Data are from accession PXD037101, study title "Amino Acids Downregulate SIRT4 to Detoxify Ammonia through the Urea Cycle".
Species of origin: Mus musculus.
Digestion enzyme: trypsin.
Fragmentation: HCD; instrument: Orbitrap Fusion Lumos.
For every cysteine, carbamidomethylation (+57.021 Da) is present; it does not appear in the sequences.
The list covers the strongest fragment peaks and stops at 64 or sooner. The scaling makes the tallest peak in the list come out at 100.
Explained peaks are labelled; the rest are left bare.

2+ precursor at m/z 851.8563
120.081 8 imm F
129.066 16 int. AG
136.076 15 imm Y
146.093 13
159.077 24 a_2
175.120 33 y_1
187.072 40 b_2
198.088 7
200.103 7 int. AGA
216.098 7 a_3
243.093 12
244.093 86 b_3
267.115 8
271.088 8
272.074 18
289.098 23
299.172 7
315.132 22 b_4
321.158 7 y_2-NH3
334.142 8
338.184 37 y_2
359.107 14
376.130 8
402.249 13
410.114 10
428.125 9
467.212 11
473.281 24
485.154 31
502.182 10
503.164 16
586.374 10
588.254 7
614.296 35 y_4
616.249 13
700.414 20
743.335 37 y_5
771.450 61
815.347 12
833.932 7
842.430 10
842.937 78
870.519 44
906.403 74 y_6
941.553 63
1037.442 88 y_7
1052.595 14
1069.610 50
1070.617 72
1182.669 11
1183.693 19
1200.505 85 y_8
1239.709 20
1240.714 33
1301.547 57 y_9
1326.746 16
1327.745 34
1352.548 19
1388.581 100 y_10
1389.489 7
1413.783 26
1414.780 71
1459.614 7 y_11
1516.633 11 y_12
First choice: DAGASTYMYEFEYR
Reliability: 0.99
Elemental formula: C76H103N17O26S
Error: -0.0 ppm
Intensity explained: 45%
Cleavages seen: 11 of 13
Protein: Carboxylesterase 1D (Ces1d, Q8VCT4)
Organism: Mus musculus
Precursor neutral mass: 1701.698 Da